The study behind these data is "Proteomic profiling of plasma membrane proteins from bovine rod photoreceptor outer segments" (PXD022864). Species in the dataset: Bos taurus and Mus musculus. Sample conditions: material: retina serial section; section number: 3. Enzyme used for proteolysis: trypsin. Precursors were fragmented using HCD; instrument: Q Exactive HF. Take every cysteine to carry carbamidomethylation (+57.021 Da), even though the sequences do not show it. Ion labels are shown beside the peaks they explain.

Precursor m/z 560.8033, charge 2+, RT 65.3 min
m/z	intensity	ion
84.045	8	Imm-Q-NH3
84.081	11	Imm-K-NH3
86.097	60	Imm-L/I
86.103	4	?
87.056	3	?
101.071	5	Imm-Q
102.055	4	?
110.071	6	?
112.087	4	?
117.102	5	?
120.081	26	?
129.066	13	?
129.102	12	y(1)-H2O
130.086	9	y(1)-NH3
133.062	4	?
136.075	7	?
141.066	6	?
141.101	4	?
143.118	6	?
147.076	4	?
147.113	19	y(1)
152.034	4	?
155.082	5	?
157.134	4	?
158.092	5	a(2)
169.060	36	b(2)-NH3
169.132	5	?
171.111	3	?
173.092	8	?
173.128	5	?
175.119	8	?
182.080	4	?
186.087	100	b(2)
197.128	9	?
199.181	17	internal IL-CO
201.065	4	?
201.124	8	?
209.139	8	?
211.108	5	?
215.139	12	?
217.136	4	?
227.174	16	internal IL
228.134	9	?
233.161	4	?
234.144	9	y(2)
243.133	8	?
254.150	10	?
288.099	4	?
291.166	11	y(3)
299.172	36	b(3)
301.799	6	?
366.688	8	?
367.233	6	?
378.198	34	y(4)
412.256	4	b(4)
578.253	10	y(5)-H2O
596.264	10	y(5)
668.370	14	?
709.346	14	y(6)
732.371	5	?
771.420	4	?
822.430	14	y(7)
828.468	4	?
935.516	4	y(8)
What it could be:
1) GQILLW(diox)SGSK, 0.90
Calculated monoisotopic mass: 1119.5924 Da
Mass error: -0.3 ppm
Explained intensity: 62%
Bond coverage: 8 of 9
Stretches of unproven order: G1-Q2